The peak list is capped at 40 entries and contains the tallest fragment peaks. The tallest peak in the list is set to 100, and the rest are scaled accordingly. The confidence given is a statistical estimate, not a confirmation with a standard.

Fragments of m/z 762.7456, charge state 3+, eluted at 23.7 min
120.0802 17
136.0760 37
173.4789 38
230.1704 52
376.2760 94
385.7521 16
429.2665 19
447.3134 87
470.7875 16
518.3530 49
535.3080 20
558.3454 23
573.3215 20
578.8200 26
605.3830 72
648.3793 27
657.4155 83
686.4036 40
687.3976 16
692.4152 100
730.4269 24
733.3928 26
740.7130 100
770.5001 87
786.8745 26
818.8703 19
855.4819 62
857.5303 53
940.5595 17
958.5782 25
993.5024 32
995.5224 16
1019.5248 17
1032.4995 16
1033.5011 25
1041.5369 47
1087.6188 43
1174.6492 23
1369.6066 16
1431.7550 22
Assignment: [TMT6plex]-LGGTVLSTESAGEYSSAAK[TMT6plex]
ID confidence: confident
Other possibilities: n/a
Molecular formula: C93[13C]8H166N22[15N]2O35
Calculated mass: 2285.2157 Da
Bonds covered: 14 of 18
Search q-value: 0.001
Protein's organism: Chlamydomonas reinhardtii
Stretches of unproven order: L1-T4, G12-E13
Fragment assignments:
Y immonium: 136.0760
whole tag: 230.1704
y1: 376.2760
y2: 447.3134
y3: 518.3530
b4: 558.3454
y4: 605.3830
b5: 657.4155
y5: 692.4152
b6: 770.5001
y6: 855.4819
b7: 857.5303
b8-H2O: 940.5595
b8: 958.5782
y8: 1041.5369
b9: 1087.6188
b10: 1174.6492
b13: 1431.7550

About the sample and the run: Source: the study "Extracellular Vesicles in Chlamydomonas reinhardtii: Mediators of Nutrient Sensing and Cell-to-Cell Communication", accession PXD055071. Organism: Chlamydomonas reinhardtii. Experimental condition: material: extracellular vesicles from culture medium. The proteins had been digested by trypsin. Fragment spectra were generated by HCD and measured on Orbitrap Fusion.